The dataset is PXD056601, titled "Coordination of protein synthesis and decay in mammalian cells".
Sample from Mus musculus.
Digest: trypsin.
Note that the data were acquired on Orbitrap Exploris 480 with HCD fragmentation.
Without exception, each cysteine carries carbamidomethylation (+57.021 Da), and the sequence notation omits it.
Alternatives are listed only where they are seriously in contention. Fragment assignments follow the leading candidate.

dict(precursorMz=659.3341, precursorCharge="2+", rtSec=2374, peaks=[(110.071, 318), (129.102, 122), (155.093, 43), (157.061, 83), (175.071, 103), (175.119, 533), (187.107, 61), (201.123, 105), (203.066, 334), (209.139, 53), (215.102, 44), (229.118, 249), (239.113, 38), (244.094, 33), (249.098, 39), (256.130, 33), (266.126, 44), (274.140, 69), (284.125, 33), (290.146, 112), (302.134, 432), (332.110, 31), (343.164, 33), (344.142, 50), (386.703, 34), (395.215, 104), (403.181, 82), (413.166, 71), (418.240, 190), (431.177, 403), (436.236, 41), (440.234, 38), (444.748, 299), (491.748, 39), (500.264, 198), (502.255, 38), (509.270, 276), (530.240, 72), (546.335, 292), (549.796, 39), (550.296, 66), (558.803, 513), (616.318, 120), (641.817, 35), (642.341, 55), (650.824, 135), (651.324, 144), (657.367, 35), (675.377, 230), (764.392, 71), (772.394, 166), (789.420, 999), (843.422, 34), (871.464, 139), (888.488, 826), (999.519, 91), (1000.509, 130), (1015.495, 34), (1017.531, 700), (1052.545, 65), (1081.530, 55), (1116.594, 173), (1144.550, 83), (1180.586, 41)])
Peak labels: 175.12 y1 | 440.23 y3 | 1052.55 y8 | 1180.59 y9 | 266.13 b2 | 1015.50 b8 | 249.10 b2-NH3 | 650.82 p-NH3²⁺ | 110.07 H immonium | 651.32 p-NH3²⁺+i
Proposed peptides:
1) HQQELLEHQR | highly likely, 90%
Mods: none
Elemental formula: C55H88N20O18
Calculated monoisotopic mass: 1316.6585 Da
Mass error: -3.7 ppm
Bonds covered: 5 of 9
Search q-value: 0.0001
Observed mass: 1316.654 Da
Residues the ladder does not order: Q3-E7